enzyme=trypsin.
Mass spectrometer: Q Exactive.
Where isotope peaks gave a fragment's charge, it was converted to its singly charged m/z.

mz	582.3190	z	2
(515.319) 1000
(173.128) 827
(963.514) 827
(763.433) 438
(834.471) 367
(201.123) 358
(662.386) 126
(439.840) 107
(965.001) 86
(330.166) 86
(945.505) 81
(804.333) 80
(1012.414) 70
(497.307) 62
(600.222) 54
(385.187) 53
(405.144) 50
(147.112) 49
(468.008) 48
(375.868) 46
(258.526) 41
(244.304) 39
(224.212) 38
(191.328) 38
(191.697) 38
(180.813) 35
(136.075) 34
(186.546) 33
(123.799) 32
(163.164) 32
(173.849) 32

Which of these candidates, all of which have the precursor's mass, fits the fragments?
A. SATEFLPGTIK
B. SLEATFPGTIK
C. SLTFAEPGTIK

B; SLEATFPGTIK.

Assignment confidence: near certain
Identified fragments:
* 147.112 = y1
* 173.128 = a2
* 201.123 = b2
* 330.166 = b3
* 497.307 = y5-H2O
* 515.319 = y5
* 662.386 = y6
* 763.433 = y7
* 834.471 = y8
* 945.505 = y9-H2O
* 963.514 = y9